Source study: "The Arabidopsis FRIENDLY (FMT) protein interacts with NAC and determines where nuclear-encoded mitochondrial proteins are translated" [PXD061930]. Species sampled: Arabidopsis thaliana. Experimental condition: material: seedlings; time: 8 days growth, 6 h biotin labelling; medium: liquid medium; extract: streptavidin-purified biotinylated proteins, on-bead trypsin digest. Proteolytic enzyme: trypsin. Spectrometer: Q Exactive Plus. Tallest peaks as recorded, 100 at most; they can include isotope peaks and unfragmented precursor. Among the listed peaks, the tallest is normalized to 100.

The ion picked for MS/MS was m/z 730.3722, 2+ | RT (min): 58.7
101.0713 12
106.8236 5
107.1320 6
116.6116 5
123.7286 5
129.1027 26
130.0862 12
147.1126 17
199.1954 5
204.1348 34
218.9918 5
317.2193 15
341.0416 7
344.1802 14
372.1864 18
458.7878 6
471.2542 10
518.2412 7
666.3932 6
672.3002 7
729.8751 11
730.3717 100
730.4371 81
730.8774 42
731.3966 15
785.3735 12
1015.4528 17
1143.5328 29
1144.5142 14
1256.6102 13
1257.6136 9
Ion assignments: Q immonium at 101.0713, y1-H2O at 129.1027, y1-NH3 at 130.0862, y1 at 147.1126, y2 at 204.1348, y3 at 317.2193, internal ITE at 344.1802, b6 at 672.3002, p++ at 730.3717, p++ isotope at 730.8774, b7 at 785.3735, b9 at 1015.4528, b10 at 1143.5328, b11 at 1256.6102, b11 isotope at 1257.6136
Leading candidate: VARDDDITEQIGK - 99%
Modifications: none
Elemental formula: C60H102N18O24
Calculated monoisotopic mass: 1458.7314 Da
Mass error: -1.1 ppm
Intensity explained: 63%